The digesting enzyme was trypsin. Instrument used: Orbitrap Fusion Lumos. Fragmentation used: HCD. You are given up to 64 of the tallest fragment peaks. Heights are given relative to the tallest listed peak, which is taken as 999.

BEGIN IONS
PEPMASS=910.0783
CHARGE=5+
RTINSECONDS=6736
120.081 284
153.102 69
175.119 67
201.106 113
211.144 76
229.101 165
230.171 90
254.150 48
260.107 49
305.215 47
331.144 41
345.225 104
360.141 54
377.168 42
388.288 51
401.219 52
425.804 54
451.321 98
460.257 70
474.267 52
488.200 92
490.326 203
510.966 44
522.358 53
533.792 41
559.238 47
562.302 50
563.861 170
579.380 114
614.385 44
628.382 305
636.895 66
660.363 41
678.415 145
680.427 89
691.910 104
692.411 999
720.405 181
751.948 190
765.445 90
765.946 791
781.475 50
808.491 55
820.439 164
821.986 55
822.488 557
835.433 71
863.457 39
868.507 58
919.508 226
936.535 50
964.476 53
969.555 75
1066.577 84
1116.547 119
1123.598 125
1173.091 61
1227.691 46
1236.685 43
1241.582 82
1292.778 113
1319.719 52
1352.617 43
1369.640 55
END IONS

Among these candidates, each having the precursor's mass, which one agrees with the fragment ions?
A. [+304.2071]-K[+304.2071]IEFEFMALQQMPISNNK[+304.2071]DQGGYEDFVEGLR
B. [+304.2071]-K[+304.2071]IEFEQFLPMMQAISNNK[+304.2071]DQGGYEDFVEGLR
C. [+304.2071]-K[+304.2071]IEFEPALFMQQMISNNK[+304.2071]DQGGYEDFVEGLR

B; [+304.2071]-K[+304.2071]IEFEQFLPMMQAISNNK[+304.2071]DQGGYEDFVEGLR. Ion types: b and y; matched: 14 for A, 18 for B and 14 for C.

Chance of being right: 99%
Peaks accounted for: 175.12: y1, 345.23: y3, 474.27: y4, 720.41: y6, 835.43: y7, 964.48: y8, 1241.58: y11, 1369.64: y12, 1116.55: y17^2+, 1173.09: y18^2+, 425.80: b2^2+, 490.33: b3^2+, 563.86: b4^2+, 628.38: b5^2+, 692.41: b6^2+, 765.95: b7^2+, 822.49: b8^2+, 936.54: b10^2+, 1352.62: y12-NH3, 201.11: internal PM-CO, 211.14: internal LP, 229.10: internal PM, 260.11: internal MQ, 331.14: internal MQA, 360.14: internal PMM, 488.20: internal PMMQ, 559.24: internal PMMQA, 120.08: immonium F, 305.22: cleaved tag
Looks chimeric with: [+304.2071]-LTGEDVFGITVPLITSTTGAK[+304.2071], charge 3, m/z 910.19; its peaks: 451.32: y1, 522.36: y2, 579.38: y3, 680.43: y4, 781.48: y5, 820.44: b5, 868.51: y6, 919.51: b6, 969.56: y7, 1066.58: b7, 1123.60: b8, 1236.69: b9, 1292.78: y10